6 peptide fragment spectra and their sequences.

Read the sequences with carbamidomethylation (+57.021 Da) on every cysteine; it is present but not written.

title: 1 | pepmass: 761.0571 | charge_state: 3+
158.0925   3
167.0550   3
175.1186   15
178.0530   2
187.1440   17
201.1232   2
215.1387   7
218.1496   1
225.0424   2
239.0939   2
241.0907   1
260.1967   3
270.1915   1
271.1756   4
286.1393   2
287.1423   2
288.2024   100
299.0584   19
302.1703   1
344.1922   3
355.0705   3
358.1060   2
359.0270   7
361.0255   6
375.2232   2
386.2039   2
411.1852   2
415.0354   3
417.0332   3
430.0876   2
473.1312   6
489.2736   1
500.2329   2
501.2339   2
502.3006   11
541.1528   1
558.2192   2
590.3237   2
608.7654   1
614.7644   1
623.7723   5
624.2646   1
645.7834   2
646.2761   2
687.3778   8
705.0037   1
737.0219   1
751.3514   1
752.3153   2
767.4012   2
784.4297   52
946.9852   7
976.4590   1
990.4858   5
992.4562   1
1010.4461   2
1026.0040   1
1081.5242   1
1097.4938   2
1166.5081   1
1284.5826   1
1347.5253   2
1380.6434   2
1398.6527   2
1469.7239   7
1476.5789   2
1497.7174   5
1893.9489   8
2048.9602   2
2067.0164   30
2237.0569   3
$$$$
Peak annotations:
175.1186  y1 +R
489.2736  y5
590.3237  y6 +T
687.3778  y7 +P
344.1922  y7^2+
784.4297  y8 +P
946.9852  y19^2+
2067.0164  y21 +SS
215.1387  b2 +TL
302.1703  b3 +S
1398.6527  b14
1497.7174  b15 +V
158.0925  y1-NH3
767.4012  y8-NH3
1380.6434  b14-H2O
187.1440  a2
1469.7239  a15
286.1393  int(PTS)
Sequence: TLSSPNNRPSGEASVPPTSAVGR [90%]
Mods: none
Formula: C94H157N31O35
Explained intensity: 40%
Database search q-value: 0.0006

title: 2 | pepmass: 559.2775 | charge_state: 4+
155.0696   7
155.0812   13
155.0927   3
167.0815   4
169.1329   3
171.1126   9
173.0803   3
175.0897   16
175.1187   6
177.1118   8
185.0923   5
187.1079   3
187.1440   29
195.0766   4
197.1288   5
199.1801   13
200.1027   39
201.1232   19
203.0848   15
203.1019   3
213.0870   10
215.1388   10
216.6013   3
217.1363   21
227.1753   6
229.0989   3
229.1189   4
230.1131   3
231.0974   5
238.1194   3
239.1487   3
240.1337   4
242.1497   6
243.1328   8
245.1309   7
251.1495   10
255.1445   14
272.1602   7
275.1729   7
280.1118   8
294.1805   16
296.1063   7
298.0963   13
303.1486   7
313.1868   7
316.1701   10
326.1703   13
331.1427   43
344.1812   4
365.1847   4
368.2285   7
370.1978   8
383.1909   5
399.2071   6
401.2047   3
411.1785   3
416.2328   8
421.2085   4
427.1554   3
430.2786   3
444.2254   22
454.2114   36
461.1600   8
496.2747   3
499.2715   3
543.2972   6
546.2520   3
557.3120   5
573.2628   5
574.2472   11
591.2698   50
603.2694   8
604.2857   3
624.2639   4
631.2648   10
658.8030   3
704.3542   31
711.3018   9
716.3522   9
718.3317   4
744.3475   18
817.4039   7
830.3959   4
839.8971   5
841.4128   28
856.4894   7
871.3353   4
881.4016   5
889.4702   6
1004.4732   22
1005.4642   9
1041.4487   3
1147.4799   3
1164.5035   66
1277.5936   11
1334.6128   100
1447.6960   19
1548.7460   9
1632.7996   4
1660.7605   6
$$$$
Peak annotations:
294.1805  y2 +FK
454.2114  y3 +C
591.2698  y4 +H
704.3542  y5 +L
841.4128  y6 +H
421.2085  y6^2+
1004.4732  y7 +Y
1164.5035  y8 +C
1277.5936  y9 +L
1334.6128  y10 +G
1447.6960  y11 +L
1548.7460  y12 +T
200.1027  b3 +GAA
331.1427  b4 +M
444.2254  b5 +I
557.3120  b6 +I
573.2628  y4-H2O
574.2472  y4-NH3
1147.4799  y8-NH3
1660.7605  y13-NH3
830.3959  y13-H2O^2+
303.1486  a4
416.2328  a5
171.1126  int(LG)
175.0897  int(AM-CO)
187.1440  int(TL-CO)
197.1288  int(TL-H2O)
199.1801  int(II-CO)
203.0848  int(AM)
203.1019  int(ET-CO)
213.0870  int(ET-H2O)
215.1388  int(TL)
217.1363  int(MI-CO)
227.1753  int(II)
231.0974  int(ET)
243.1328  int(IE)
245.1309  int(MI)
251.1495  int(HL)
272.1602  int(TLG)
298.0963  int(HC)
316.1701  int(AMI)
326.1703  int(IET-H2O)
344.1812  int(IET)
401.2047  int(ETLG)
411.1785  int(LHC)
461.1600  int(CYH)
Sequence: GAAMIIETLGLCYHLHCFK [99%]
Mods: only the fixed ones
Formula: C100H156N26O26S3
Explained intensity: 70%
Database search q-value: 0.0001

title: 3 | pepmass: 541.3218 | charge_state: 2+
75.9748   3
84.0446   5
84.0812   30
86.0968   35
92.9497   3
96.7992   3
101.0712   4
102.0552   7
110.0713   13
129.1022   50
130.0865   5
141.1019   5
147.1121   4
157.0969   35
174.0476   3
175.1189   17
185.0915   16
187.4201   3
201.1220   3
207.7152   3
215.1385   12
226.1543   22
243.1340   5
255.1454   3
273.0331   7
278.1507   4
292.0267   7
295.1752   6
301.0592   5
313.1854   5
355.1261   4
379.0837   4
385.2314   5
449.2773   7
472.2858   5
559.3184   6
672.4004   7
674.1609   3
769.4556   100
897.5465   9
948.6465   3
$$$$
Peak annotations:
175.1189  y1 +R
472.2858  y4 +PSL
559.3184  y5 +S
672.4004  y6 +L
769.4556  y7 +P
385.2314  y7^2+
897.5465  y8 +K
449.2773  y8^2+
185.0915  b2 +SP
313.1854  b3 +K
295.1752  b3-H2O
157.0969  a2
201.1220  int(LS)
226.1543  int(PK)
84.0812  Imm-K-NH3
86.0968  Imm-L/I
Sequence: SPKPLSPSLR [99%]
Mods: none
Formula: C48H84N14O14
Explained intensity: 65%
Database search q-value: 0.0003

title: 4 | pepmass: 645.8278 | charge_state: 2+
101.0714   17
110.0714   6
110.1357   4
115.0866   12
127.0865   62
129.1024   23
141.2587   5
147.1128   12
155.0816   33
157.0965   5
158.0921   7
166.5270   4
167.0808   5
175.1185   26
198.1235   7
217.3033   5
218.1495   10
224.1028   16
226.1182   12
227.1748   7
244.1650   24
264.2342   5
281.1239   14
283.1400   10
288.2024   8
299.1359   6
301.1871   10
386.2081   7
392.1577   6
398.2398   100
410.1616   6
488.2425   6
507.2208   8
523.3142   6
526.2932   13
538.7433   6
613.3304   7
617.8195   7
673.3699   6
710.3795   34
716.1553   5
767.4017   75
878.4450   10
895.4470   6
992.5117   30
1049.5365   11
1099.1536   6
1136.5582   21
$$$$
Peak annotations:
147.1128  y1 +K
244.1650  y2 +P
301.1871  y3 +G
398.2398  y4 +P
526.2932  y6 +GA
613.3304  y7 +S
710.3795  y8 +P
767.4017  y9 +G
992.5117  y11 +PQ
1049.5365  y12 +G
1136.5582  y13 +S
155.0816  b2 +GP
299.1359  b4 +SG
129.1024  y1-H2O
878.4450  y10-NH3
488.2425  y11-NH3^2+
224.1028  b3-H2O
281.1239  b4-H2O
507.2208  b6-NH3
127.0865  a2
198.1235  int(PQ-CO)
226.1182  int(PQ)
283.1400  int(GPQ)
101.0714  Imm-Q
Sequence: GPSGPQGPSGAPGPK [99%]
Mods: none
Formula: C55H87N17O19
Explained intensity: 77%
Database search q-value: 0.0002

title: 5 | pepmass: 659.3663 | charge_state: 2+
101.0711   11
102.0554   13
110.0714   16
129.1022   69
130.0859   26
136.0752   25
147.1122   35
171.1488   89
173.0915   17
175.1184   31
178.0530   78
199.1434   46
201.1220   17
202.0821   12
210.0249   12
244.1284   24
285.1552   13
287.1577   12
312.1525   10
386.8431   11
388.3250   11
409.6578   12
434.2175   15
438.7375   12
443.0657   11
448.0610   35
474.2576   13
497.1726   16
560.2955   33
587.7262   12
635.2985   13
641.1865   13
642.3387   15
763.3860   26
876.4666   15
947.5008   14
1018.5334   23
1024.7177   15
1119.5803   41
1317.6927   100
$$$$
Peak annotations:
147.1122  y1 +K
635.2985  y5
763.3860  y6 +K
876.4666  y7 +L
438.7375  y7^2+
947.5008  y8 +A
474.2576  y8^2+
1018.5334  y9 +A
1119.5803  y10 +T
560.2955  y10^2+
199.1434  b2 +VV
129.1022  y1-H2O
130.0859  y1-NH3
171.1488  a2
244.1284  int(TAA)
102.0554  Imm-E
Sequence: VVTAALKEETEK [99%]
Mods: none
Formula: C57H100N14O21
Explained intensity: 49%
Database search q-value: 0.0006

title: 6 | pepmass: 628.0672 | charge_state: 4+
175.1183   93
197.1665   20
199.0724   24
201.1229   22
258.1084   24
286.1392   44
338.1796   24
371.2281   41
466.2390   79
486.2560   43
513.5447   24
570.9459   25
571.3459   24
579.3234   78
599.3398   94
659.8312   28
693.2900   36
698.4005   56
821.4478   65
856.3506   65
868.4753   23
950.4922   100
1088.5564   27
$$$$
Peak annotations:
175.1183  y1 +R
338.1796  y2 +Y
466.2390  y3 +Q
579.3234  y4 +L
821.4478  y6 +EL
950.4922  y7 +E
371.2281  b3 +KLE
486.2560  b4 +D
599.3398  b5 +L
698.4005  b6 +V
659.8312  y10-H2O^2+
571.3459  a5
258.1084  int(QE)
Sequence: KLEDLVQESMEEKEELLQYR [99%]
Mods: none
Formula: C108H177N27O39S
Explained intensity: 71%
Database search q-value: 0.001

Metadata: The sample material stems from Rattus norvegicus. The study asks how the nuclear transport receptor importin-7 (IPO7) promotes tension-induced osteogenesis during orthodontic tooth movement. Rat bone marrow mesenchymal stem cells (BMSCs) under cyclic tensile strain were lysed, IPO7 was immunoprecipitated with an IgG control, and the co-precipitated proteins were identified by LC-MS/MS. For digestion, trypsin was used. Spectra were acquired on Q Exactive. Processing: isotope clusters collapsed and converted to charge 1; other peaks left as measured.